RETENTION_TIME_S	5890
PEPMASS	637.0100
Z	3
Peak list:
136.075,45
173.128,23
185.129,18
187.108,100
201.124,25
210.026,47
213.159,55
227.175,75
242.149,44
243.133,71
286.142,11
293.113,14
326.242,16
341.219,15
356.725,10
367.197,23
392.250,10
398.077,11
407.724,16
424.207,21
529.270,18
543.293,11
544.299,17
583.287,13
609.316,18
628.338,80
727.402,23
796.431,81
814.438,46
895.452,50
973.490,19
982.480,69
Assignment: SRLGDVVSISSAQLEYGK, high, 90%
PTMs: none
Chemical formula: C82H137N23O29
Intensity explained: 69%
Bond coverage: 8 of 17
Protein match: Transitional endoplasmic reticulum ATPase homolog 2 (cdc-48.2, P54812)
Position in protein: 100-117
Neutral mass: 1908.008 Da
Order not shown by the fragments: S1-D5, S11-Q13, L14-E15, Y16-K18
Assignments: imm. Y (136.075), internal SI-CO (173.128), y2-NH3 (187.108), internal SI (201.124), internal QL (242.149), internal LE (243.133), internal EY (293.113), y3 (367.197), b8 2+ (407.724), b5 (529.270), y11-NH3 2+ (583.287), y5 (609.316), b6 (628.338), b7 (727.402), b8-H2O (796.431), b8 (814.438), y8 (895.452), y9 (982.480)

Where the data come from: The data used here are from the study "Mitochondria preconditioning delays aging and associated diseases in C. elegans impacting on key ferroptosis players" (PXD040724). Derived from Caenorhabditis elegans. Sample details: material: whole worms; extract: tryptic digest of worm lysate. Proteins were subjected to digestion with trypsin. MS used: Q Exactive.